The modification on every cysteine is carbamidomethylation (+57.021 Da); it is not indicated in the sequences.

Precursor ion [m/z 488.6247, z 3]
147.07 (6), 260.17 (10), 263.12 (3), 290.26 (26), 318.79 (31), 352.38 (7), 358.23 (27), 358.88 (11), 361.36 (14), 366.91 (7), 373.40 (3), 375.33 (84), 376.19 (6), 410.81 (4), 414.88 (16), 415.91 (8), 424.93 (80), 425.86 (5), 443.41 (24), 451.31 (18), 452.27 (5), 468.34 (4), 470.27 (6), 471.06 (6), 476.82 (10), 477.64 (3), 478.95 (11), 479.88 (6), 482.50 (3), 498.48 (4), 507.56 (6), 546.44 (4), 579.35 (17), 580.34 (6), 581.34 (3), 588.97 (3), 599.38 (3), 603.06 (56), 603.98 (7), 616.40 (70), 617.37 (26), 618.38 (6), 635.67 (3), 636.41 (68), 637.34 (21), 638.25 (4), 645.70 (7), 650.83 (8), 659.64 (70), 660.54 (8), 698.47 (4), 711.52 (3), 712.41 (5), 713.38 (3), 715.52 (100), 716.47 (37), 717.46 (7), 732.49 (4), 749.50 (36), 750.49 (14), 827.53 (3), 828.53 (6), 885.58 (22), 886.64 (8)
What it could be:
1. HTLVQGLVENLLK (secure, 99%)
Mass error: +1.0 ppm
Share of listed intensity explained: 83%
Bond coverage: 9 of 12
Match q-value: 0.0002
Precursor neutral mass: 1462.852 Da
Stretches of unproven order: H1-L3, E9-N10
Interpreted peaks:
147.07  y1
260.17  y2
290.26  b5++
318.79  b6++
352.38  b3
358.23  y6++
373.40  y3
375.33  b7++
414.88  y7++
424.93  b8++
443.41  y8++
451.31  b4
452.27  b4 iso1
507.56  y9++
546.44  b10++
579.35  b5
580.34  b5 iso1
599.38  y5-NH3
603.06  b11++
616.40  y5
617.37  y5 iso1
636.41  b6
637.34  b6 iso1
659.64  b12++
698.47  y6-NH3
715.52  y6
716.47  y6 iso1
749.50  b7
750.49  b7 iso1
828.53  y7
885.58  y8
886.64  y8 iso1

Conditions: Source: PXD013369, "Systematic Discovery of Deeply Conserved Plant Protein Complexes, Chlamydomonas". The sample originates from Chlamydomonas reinhardtii. Experimental condition: run type: fraction series; strain: UTEX 2337 (cell wall-less); material: whole cells; extract: nuclear extract (CelLytic PN kit); method: size exclusion fractionation (BioSep-SEC-s4000), Orbitrap Fusion; fraction: 27. Protein digestion was performed with trypsin. Fragment masses are of low resolution, good to about 0.5 m/z.